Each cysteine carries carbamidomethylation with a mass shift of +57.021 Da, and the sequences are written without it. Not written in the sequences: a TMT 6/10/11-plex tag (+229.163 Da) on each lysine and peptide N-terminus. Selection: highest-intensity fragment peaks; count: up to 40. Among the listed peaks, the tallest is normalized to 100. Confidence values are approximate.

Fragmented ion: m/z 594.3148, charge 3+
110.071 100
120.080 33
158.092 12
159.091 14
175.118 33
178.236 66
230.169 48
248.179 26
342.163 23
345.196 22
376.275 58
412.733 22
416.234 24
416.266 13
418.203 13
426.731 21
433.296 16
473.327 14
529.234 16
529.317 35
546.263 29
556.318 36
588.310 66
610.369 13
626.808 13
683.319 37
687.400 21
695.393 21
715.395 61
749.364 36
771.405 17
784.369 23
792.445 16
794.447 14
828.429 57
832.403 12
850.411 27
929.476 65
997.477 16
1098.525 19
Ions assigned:
ion	m/z
Imm-H	110.071
y1-17	158.092
Imm-W	159.091
y1	175.118
tag ion	230.169
b1	345.196
b2	416.234
y11^3+	418.203
b5^2+	426.731
b3	529.317
y5	556.318
p-18^3+	588.310
y11^2+	626.808
a4	687.400
b4	715.395
y7	771.405
y8	828.429
y9	929.476
Proposed sequence: N(+0.98)ALWHTGNTPGQVR [0.99]
PTMs: deamidation on N1 | Monoisotopic mass: 1779.9219 Da | Matched intensity: 54% | Taxon: Felis catus

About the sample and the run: Taxonomy: Felis catus. Experimental condition: material: kidney cortex. Proteins were digested with trypsin. Spectrometer: Orbitrap Fusion Lumos.